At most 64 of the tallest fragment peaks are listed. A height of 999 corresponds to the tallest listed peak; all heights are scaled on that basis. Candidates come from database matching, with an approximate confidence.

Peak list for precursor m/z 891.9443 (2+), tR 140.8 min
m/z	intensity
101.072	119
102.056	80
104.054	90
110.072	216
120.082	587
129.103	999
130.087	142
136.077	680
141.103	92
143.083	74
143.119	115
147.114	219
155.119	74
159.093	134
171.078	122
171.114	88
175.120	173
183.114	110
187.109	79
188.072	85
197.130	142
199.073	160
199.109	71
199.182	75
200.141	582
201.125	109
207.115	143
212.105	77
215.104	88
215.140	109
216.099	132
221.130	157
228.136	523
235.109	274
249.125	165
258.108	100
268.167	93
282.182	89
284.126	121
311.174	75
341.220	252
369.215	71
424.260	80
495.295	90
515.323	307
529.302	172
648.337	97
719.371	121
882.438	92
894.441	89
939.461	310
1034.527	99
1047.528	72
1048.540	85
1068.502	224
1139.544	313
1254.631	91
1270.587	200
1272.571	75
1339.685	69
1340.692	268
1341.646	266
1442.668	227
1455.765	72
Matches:
- NLLTAMAEGYASEVSAR 0.99
Mods: none | Elemental formula: C75H123N21O27S | Precursor mass error: +6.9 ppm | Matched intensity: 37% | Bonds covered: 10 of 16 | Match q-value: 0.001 | Precursor neutral mass: 1781.874 Da | Termini: one end was not made by the enzyme | Residues whose order the peaks leave open: N1-L2, T4-A5, S12-A16
Assigned peaks: 136.077 is immonium Y, 200.141 is a2+, 228.136 is b2+, 1139.544 is y11+, 939.461 is y9+, 341.220 is b3+, 1442.668 is y14+, 1068.502 is y10+, 1270.587 is y12+, 175.120 is y1+, 719.371 is y7+, 258.108 is AEG internal, 648.337 is y6+, 882.438 is y8+, 495.295 is b5-H2O+, 104.054 is immonium M, 102.056 is immonium E, 424.260 is b4-H2O+

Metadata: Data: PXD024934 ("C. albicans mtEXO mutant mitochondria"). Sample source (organism): Candida albicans. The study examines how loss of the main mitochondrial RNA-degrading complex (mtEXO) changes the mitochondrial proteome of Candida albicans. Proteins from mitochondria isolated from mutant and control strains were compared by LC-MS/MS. Sample conditions: material: isolated mitochondria; extract: FASP trypsin digest. enzyme=trypsin. Recorded with HCD fragmentation (instrument: LTQ Orbitrap Elite).